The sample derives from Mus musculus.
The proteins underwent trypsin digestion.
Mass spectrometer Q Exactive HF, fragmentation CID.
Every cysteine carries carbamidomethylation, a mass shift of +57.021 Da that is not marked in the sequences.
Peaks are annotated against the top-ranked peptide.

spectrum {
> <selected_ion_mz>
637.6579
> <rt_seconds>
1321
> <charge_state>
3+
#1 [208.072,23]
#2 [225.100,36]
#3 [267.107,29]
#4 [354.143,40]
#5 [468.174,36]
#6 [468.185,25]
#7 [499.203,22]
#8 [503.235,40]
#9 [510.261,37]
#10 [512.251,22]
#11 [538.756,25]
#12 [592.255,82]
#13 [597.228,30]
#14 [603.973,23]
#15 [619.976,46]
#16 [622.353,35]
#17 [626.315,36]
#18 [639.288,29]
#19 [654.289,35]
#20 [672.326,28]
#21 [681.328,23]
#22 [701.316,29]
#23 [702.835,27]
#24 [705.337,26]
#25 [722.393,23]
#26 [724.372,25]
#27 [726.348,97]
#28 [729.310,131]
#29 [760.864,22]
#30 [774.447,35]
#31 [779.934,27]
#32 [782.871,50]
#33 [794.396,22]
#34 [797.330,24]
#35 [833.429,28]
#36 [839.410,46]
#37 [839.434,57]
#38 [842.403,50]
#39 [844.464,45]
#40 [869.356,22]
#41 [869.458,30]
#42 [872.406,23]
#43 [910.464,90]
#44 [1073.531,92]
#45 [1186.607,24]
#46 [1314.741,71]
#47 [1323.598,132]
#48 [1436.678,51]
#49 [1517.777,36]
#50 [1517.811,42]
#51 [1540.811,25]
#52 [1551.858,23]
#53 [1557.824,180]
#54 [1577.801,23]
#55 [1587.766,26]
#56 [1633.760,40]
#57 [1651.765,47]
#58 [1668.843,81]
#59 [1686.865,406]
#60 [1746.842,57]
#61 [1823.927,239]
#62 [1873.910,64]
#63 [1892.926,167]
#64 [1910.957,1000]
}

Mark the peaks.
m/z 774.447: y7
m/z 622.353: y11^2
m/z 1314.741: y12
m/z 722.393: y13^2
m/z 1557.824: y14
m/z 1686.865: y15
m/z 1823.927: y16
m/z 225.100: b2
m/z 354.143: b3
m/z 468.185: b4
m/z 597.228: b5
m/z 1323.598: b12
m/z 1436.678: b13
m/z 782.871: b14^2
m/z 1651.765: b15
m/z 1540.811: y14-NH3
m/z 1668.843: y15-H2O
m/z 1633.760: b15-H2O
m/z 1746.842: b16-H2O
m/z 1910.957: parent

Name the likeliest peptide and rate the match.
SHENEAEALRGEIQSLK [0.99]

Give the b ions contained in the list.
b2, b3, b4, b5, b12, b13, b14 and b15.

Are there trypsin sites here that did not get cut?
No cut occurred after R10, so the count is 1.

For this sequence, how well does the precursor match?
The calculated m/z comes out at 637.6571, for an error of +1.3 ppm.